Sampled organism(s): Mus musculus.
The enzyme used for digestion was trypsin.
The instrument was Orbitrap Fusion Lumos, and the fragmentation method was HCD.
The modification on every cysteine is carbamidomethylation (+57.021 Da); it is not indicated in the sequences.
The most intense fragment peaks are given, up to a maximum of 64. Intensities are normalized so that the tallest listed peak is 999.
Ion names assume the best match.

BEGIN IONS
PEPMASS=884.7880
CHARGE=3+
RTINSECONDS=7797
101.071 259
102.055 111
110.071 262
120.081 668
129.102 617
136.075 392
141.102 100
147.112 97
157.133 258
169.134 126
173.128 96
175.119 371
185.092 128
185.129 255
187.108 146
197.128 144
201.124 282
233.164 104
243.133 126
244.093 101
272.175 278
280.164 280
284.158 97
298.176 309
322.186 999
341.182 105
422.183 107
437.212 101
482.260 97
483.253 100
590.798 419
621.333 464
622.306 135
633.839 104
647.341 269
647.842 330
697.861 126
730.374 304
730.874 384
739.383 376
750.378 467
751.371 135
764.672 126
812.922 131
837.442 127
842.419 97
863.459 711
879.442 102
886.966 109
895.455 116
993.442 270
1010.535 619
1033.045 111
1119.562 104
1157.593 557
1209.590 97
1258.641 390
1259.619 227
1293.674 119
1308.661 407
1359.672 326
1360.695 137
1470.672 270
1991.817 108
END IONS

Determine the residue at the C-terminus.
Residue: arginine (R).

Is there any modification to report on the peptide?
No modifications to list.

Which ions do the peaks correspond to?
Imm-Q (101.07), Imm-E (102.06), Imm-H (110.07), Imm-F (120.08), internal AL-CO (157.13), internal LS-CO (173.13), y1 (175.12), b3-H2O++ (185.09), internal AL (185.13), internal LS (201.12), internal EL (243.13), b5-H2O++ (298.18), y2 (322.19), y3 (437.21), b4-H2O (482.26), b8++ (483.25), b10++ (590.80), y5 (621.33), b11++ (647.34), b11++ iso1 (647.84), b12++ (697.86), b13-H2O++ (739.38), y6 (750.38), b14-H2O++ (812.92), b7 (837.44), y7 (863.46), b15++ (895.46), y8 (1010.54), y9 (1157.59), y10 (1258.64), b11 (1293.67)

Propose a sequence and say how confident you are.
#1 KEELLSHQSQLTTFFLEALDFR (very likely, 90%)

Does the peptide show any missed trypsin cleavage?
1, located after K1.

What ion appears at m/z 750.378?
m/z 750.378 is assigned as y6, that is, the last 6 residues (EALDFR), charge 1+.

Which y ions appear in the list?
y1, y2, y3, y5, y6, y7, y8, y9 and y10.

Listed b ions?
b7, b8, b10, b11, b12 and b15.